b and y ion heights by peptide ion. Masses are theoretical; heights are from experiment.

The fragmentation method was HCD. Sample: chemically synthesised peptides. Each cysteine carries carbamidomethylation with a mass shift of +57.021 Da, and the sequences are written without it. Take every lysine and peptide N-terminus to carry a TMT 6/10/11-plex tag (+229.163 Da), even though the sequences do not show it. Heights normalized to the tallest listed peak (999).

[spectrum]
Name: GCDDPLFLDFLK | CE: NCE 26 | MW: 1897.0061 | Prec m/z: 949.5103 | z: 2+
Mz 287.192 Int 20 <b1>
Mz 376.276 Int 170 <y1>
Mz 447.222 Int 20 <b2>
Mz 489.360 Int 60 <y2>
Mz 562.249 Int 350 <b3>
Mz 636.428 Int 380 <y3>
Mz 677.276 Int 999 <b4>
Mz 751.455 Int 90 <y4>
Mz 864.539 Int 70 <y5>
Mz 887.413 Int 60 <b6>
Mz 1011.608 Int 60 <y6>
Mz 1034.481 Int 60 <b7>
Mz 1124.692 Int 10 <y7>
Mz 1147.566 Int 50 <b8>
Mz 1221.745 Int 619 <y8>
Mz 1262.592 Int 250 <b9>
Mz 1336.771 Int 180 <y9>
Mz 1409.661 Int 30 <b10>
Mz 1522.745 Int 60 <b11>

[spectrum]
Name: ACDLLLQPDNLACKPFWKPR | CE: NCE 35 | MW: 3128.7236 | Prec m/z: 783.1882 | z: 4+
Mz 175.119 Int 80 <y1>
Mz 272.172 Int 80 <y2>
Mz 301.207 Int 50 <b1>
Mz 461.238 Int 40 <b2>
Mz 530.319 Int 40 <y6^2>
Mz 576.265 Int 699 <b3>
Mz 625.699 Int 100 <y11^3>
Mz 629.430 Int 30 <y3>
Mz 689.349 Int 819 <b4>
Mz 696.392 Int 340 <y13^3>
Mz 708.948 Int 50 <y7^2>
Mz 788.963 Int 80 <y8^2>
Mz 802.433 Int 999 <b5>
Mz 815.509 Int 40 <y4>
Mz 824.482 Int 180 <y9^2>
Mz 881.024 Int 80 <y10^2>
Mz 915.517 Int 390 <b6>
Mz 938.045 Int 210 <y11^2>
Mz 995.558 Int 110 <y12^2>
Mz 1036.058 Int 120 <b14^2>
Mz 1043.576 Int 280 <b7>
Mz 1044.085 Int 909 <y13^2>
Mz 1059.630 Int 240 <y6>
Mz 1108.114 Int 70 <y14^2>
Mz 1164.656 Int 40 <y15^2>
Mz 1416.888 Int 30 <y7>
Mz 1647.956 Int 30 <y9>

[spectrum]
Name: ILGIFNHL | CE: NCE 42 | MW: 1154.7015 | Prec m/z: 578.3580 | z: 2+
Mz 132.102 Int 10 <y1>
Mz 269.161 Int 390 <y2>
Mz 343.254 Int 470 <b1>
Mz 383.204 Int 50 <y3>
Mz 456.338 Int 300 <b2>
Mz 512.811 Int 10 <b7^2>
Mz 513.360 Int 999 <b3>
Mz 530.272 Int 20 <y4>
Mz 626.444 Int 849 <b4>
Mz 700.378 Int 20 <y6>
Mz 773.512 Int 380 <b5>
Mz 887.555 Int 310 <b6>

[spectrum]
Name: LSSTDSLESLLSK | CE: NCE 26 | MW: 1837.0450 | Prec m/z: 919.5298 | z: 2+
Mz 343.254 Int 519 <b1>
Mz 376.276 Int 370 <y1>
Mz 430.286 Int 140 <b2>
Mz 463.308 Int 480 <y2>
Mz 517.318 Int 80 <b3>
Mz 576.392 Int 300 <y3>
Mz 618.366 Int 90 <b4>
Mz 689.476 Int 90 <y4>
Mz 733.393 Int 999 <b5>
Mz 776.508 Int 370 <y5>
Mz 820.425 Int 100 <b6>
Mz 933.509 Int 150 <b7>
Mz 1018.635 Int 70 <y7>
Mz 1062.552 Int 260 <b8>
Mz 1105.667 Int 809 <y8>
Mz 1149.584 Int 120 <b9>
Mz 1220.694 Int 100 <y9>
Mz 1262.668 Int 180 <b10>
Mz 1321.741 Int 70 <y10>
Mz 1375.752 Int 300 <b11>
Mz 1408.773 Int 150 <y11>
Mz 1462.784 Int 160 <b12>
Mz 1495.805 Int 290 <y12>

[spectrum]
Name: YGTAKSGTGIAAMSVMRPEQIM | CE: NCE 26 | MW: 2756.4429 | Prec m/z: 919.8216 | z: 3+
Mz 150.058 Int 71 <y1>
Mz 263.142 Int 89 <y2>
Mz 393.234 Int 161 <b1>
Mz 490.302 Int 125 <b5^2>
Mz 533.818 Int 125 <b6^2>
Mz 551.303 Int 54 <b3>
Mz 562.329 Int 107 <b7^2>
Mz 612.853 Int 285 <b8^2>
Mz 617.296 Int 428 <y5>
Mz 641.364 Int 250 <b9^2>
Mz 697.906 Int 999 <b10^2>
Mz 733.424 Int 803 <b11^2>
Mz 768.943 Int 731 <b12^2>
Mz 773.397 Int 161 <y6>
Mz 834.463 Int 695 <b13^2>
Mz 877.979 Int 321 <b14^2>
Mz 904.438 Int 232 <y7>
Mz 927.513 Int 321 <b15^2>
Mz 993.034 Int 196 <b16^2>
Mz 1003.506 Int 107 <y8>
Mz 1071.084 Int 357 <b17^2>
Mz 1090.538 Int 178 <y9>
Mz 1183.116 Int 178 <y21^2>
Mz 1184.132 Int 89 <b19^2>
Mz 1221.579 Int 161 <y10>
Mz 1292.616 Int 161 <y11>
Mz 1304.703 Int 71 <b21^2>
Mz 1363.653 Int 125 <y12>

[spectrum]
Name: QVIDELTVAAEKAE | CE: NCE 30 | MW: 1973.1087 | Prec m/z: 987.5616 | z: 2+
Mz 358.229 Int 609 <b1>
Mz 457.297 Int 669 <b2>
Mz 570.381 Int 360 <b3>
Mz 576.355 Int 440 <y3>
Mz 685.408 Int 819 <b4>
Mz 705.398 Int 180 <y4>
Mz 776.435 Int 310 <y5>
Mz 814.451 Int 340 <b5>
Mz 847.472 Int 569 <y6>
Mz 878.516 Int 749 <b12^2>
Mz 914.035 Int 999 <b13^2>
Mz 927.535 Int 420 <b6>
Mz 946.541 Int 200 <y7>
Mz 1028.583 Int 230 <b7>
Mz 1047.588 Int 340 <y8>
Mz 1127.651 Int 220 <b8>
Mz 1160.672 Int 260 <y9>
Mz 1198.688 Int 160 <b9>
Mz 1269.725 Int 110 <b10>
Mz 1289.715 Int 480 <y10>
Mz 1404.742 Int 230 <y11>
Mz 1517.826 Int 210 <y12>
Mz 1616.894 Int 170 <y13>

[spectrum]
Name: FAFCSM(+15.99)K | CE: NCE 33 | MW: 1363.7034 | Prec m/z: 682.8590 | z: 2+
Mz 376.276 Int 390 <y1>
Mz 377.239 Int 999 <b1>
Mz 448.276 Int 939 <b2>
Mz 523.311 Int 70 <y2>
Mz 595.344 Int 659 <b3>
Mz 610.343 Int 160 <y3>
Mz 755.375 Int 290 <b4>
Mz 770.374 Int 210 <y4>
Mz 842.407 Int 190 <b5>
Mz 917.442 Int 160 <y5>
Mz 988.479 Int 260 <y6>

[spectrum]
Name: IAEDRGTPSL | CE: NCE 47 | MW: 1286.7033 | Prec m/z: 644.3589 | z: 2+
Mz 132.102 Int 80 <y1>
Mz 219.134 Int 539 <y2>
Mz 316.187 Int 999 <y3>
Mz 343.254 Int 969 <b1>
Mz 407.735 Int 260 <b5^2>
Mz 414.291 Int 679 <b2>
Mz 417.234 Int 70 <y4>
Mz 436.245 Int 70 <b6^2>
Mz 474.256 Int 20 <y5>
Mz 486.769 Int 30 <b7^2>
Mz 535.296 Int 10 <b8^2>
Mz 543.334 Int 490 <b3>
Mz 578.812 Int 70 <b9^2>
Mz 630.357 Int 340 <y6>
Mz 658.361 Int 629 <b4>
Mz 745.384 Int 190 <y7>
Mz 874.427 Int 30 <y8>
Mz 945.464 Int 180 <y9>

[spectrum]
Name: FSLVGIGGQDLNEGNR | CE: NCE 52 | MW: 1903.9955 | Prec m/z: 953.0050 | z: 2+
Mz 175.119 Int 480 <y1>
Mz 289.162 Int 30 <y2>
Mz 346.183 Int 240 <y3>
Mz 377.239 Int 869 <b1>
Mz 464.271 Int 999 <b2>
Mz 475.226 Int 40 <y4>
Mz 577.355 Int 340 <b3>
Mz 589.269 Int 20 <y5>
Mz 676.423 Int 120 <b4>
Mz 702.353 Int 80 <y6>
Mz 733.445 Int 170 <b5>
Mz 846.529 Int 10 <b6>

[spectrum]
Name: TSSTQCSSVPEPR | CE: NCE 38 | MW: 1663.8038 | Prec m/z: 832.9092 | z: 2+
Mz 175.119 Int 140 <y1>
Mz 272.172 Int 999 <y2>
Mz 331.218 Int 140 <b1>
Mz 418.250 Int 80 <b2>
Mz 498.267 Int 180 <y4>
Mz 505.282 Int 60 <b3>
Mz 597.336 Int 40 <y5>
Mz 606.330 Int 60 <b4>
Mz 684.367 Int 30 <y6>
Mz 734.388 Int 90 <b5>
Mz 771.400 Int 40 <y7>
Mz 894.419 Int 50 <b6>
Mz 931.430 Int 30 <y8>
Mz 981.451 Int 40 <b7>
Mz 1059.489 Int 30 <y9>
Mz 1068.483 Int 120 <b8>
Mz 1160.536 Int 20 <y10>
Mz 1167.551 Int 100 <b9>
Mz 1247.568 Int 30 <y11>
Mz 1334.600 Int 50 <y12>
Mz 1393.647 Int 50 <b11>
Mz 1490.699 Int 20 <b12>

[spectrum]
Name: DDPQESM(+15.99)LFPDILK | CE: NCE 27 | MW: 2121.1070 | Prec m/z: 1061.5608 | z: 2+
Mz 345.197 Int 110 <b1>
Mz 376.276 Int 200 <y1>
Mz 460.224 Int 999 <b2>
Mz 489.360 Int 90 <y2>
Mz 602.444 Int 280 <y3>
Mz 685.335 Int 40 <b4>
Mz 717.471 Int 10 <y4>
Mz 814.378 Int 110 <b5>
Mz 814.524 Int 340 <y5>
Mz 831.952 Int 40 <y12^2>
Mz 901.410 Int 40 <b6>
Mz 961.592 Int 110 <y6>
Mz 1048.445 Int 30 <b7>
Mz 1074.676 Int 40 <y7>
Mz 1161.530 Int 50 <b8>
Mz 1221.711 Int 10 <y8>
Mz 1308.598 Int 120 <b9>
Mz 1520.678 Int 40 <b11>
Mz 1633.762 Int 10 <b12>
Mz 1662.897 Int 100 <y12>
Mz 1746.846 Int 10 <b13>

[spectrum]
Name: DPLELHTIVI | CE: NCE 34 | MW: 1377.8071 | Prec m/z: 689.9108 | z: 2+
Mz 231.170 Int 50 <y2>
Mz 345.197 Int 162 <b1>
Mz 467.763 Int 549 <b6^2>
Mz 518.287 Int 999 <b7^2>
Mz 555.334 Int 50 <b3>
Mz 574.829 Int 125 <b8^2>
Mz 582.361 Int 12 <y5>
Mz 624.363 Int 125 <b9^2>
Mz 684.377 Int 337 <b4>
Mz 797.461 Int 500 <b5>
Mz 934.520 Int 37 <b6>